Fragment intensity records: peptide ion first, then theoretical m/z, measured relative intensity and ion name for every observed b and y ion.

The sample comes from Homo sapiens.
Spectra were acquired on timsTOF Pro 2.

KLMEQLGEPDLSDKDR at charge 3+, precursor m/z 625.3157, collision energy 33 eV
	290.146 [258] y2
	315.668 [100] b5^2+
	367.196 [143] y6^2+
	373.227 [396] b3
	400.720 [467] b7^2+
	418.241 [387] y3
	465.242 [106] b8^2+
	473.235 [682] y8^2+
	502.269 [542] b4
	533.268 [275] y4
	537.757 [75] y9^2+
	566.267 [338] y10^2+
	620.300 [1000] y5
	622.810 [143] y11^2+
	630.328 [246] b5
	671.340 [599] b12^2+
	686.839 [361] y12^2+
	728.853 [521] b13^2+
	733.384 [278] y6
	743.412 [301] b6
	751.360 [490] y13^2+
	800.433 [642] b7
	816.880 [97] y14^2+
	848.411 [396] y7
	850.414 [261] b15^2+
	873.422 [117] y15^2+
	929.476 [719] b8
	945.464 [436] y8
	1131.528 [298] y10
	1141.556 [304] b10

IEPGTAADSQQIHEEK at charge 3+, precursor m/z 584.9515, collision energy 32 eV
	243.134 [485] b2
	276.155 [597] y2
	405.198 [498] y3
	542.257 [472] y4
	557.262 [550] y9^2+
	569.293 [710] b6
	592.781 [1000] y10^2+
	628.299 [563] y11^2+
	655.341 [411] y5
	678.823 [810] y12^2+
	707.334 [827] y13^2+
	755.860 [784] y14^2+
	783.400 [407] y6
	820.382 [260] y15^2+
	911.458 [498] y7
	1113.517 [277] y9
	1184.554 [143] y10

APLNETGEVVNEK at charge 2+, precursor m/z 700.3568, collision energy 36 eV
	282.181 [493] b3
	390.198 [792] y3
	396.224 [661] b4
	489.267 [606] y4
	525.267 [715] b5
	626.314 [1000] b6
	683.336 [561] b7
	774.399 [407] y7
	812.378 [606] b8
	875.447 [330] y8
	911.447 [443] b9
	1004.490 [398] y9
	1010.515 [430] b10
	1118.532 [299] y10

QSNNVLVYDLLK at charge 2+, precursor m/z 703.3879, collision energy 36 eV
	330.141 [638] b3
	373.281 [386] y3
	488.308 [440] y4
	543.252 [520] b5
	651.371 [1000] y5
	750.440 [762] y6
	863.524 [597] y7
	918.468 [429] b8
	962.592 [480] y8
	1076.635 [346] y9
	1190.678 [386] y10

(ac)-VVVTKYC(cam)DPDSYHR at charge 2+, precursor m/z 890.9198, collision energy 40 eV
	562.273 [618] y4
	569.366 [591] b5
	732.429 [742] b6
	774.353 [1000] y6
	892.460 [882] b7
	1049.411 [500] y8
	1212.474 [436] y9

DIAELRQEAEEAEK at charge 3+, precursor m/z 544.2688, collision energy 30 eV
	347.193 [285] y3
	429.198 [243] b4
	542.282 [224] b5
	545.262 [258] y9^2+
	601.804 [412] y10^2+
	605.278 [194] y5
	666.326 [424] y11^2+
	676.315 [153] y6
	678.326 [181] b12^2+
	701.844 [1000] y12^2+
	933.416 [261] y8

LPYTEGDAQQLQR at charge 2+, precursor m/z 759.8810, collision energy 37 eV
	211.144 [1000] b2
	374.207 [900] b3
	416.262 [387] y3
	475.255 [979] b4
	544.320 [838] y4
	604.298 [906] b5
	661.319 [581] b6
	672.379 [278] y5
	743.416 [707] y6
	776.346 [408] b7
	858.443 [440] y7
	915.464 [471] y8
	1044.507 [749] y9
	1145.555 [445] y10
	1308.618 [351] y11

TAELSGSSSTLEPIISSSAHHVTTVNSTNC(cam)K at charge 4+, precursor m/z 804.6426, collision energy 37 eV
	302.135 [429] b3
	415.219 [581] b4
	421.186 [172] y3
	462.216 [220] y8^2+
	502.251 [331] b5
	522.234 [382] y4
	559.272 [260] b6
	609.266 [466] y5
	630.804 [328] y11^2+
	646.304 [439] b7
	699.333 [564] y12^2+
	723.309 [537] y6
	733.336 [142] b8
	778.368 [399] y14^2+
	820.368 [392] b9
	822.377 [351] y7
	865.400 [1000] y16^2+
	921.416 [422] b10
	921.942 [828] y17^2+
	923.425 [588] y8
	978.481 [696] b20^2+
	978.484 [436] y18^2+
	1024.473 [68] y9
	1027.010 [473] y19^2+
	1034.500 [523] b11
	1091.531 [507] y20^2+
	1148.073 [375] y21^2+
	1163.543 [263] b12
	1198.597 [382] y22^2+
	1260.600 [294] y11

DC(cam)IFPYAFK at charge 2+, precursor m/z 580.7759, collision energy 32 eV
	276.065 [271] b2
	294.181 [448] y2
	365.218 [613] y3
	528.282 [293] y4
	625.334 [759] y5
	772.403 [1000] y6
	867.371 [305] b7
	885.487 [357] y7